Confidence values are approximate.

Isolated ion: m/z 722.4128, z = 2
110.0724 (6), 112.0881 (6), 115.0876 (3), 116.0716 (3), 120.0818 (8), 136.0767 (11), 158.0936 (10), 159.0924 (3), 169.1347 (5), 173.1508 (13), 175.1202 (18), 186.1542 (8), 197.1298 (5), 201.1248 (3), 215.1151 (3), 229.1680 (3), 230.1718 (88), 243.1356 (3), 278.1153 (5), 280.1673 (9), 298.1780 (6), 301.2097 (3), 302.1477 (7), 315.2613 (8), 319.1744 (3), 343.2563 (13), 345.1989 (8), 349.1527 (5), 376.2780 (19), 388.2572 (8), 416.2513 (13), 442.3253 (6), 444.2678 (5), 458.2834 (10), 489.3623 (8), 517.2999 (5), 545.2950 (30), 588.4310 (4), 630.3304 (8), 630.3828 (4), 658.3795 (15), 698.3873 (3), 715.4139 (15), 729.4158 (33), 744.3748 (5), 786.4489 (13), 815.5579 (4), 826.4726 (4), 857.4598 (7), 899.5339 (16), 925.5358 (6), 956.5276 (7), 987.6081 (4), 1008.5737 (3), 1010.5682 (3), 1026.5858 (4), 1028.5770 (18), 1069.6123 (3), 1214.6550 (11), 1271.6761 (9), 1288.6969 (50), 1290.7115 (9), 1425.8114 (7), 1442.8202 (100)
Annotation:
- y1, 175.1202
- y3, 319.1744
- y7, 715.4139
- y8, 786.4489
- y9, 899.5339
- y10, 1028.5770
- b1, 416.2513
- b2, 545.2950
- b3, 658.3795
- b4, 729.4158
- b5, 826.4726
- b6, 925.5358
- b7, 1026.5858
- y1-NH3, 158.0936
- y2-NH3, 215.1151
- y3-NH3, 302.1477
- y7-NH3, 698.3873
- y10-H2O, 1010.5682
- b7-H2O, 1008.5737
- a1, 388.2572
- a2, 517.2999
- a3, 630.3828
- PVT-H2O internal, 280.1673
- PVT internal, 298.1780
- imm R-NH3, 112.0881
- imm W, 159.0924
- whole tag, 230.1718
Sequences that fit:
1) [+229.1629]-WEIAPVTVSGR	99%
Formula: C63[13C]4H107N16[15N]O18
Theoretical neutral mass: 1442.8085 Da
Intensity explained: 47%
Cleavages seen: 9 of 10
From protein: Acetyl-CoA C-acyltransferase (H16_A0170, Q0KF99)
Position in protein: 198-208
Precursor neutral mass: 1442.811 Da

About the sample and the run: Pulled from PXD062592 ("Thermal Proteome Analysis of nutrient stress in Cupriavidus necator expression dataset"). Organism of origin: Cupriavidus necator H16. The sample: strain: H16; material: cells. The protein sample was treated with trypsin for digestion. Spectrometer: Q Exactive. Fragment peaks have been charge-reduced to 1+ wherever their charge could be determined.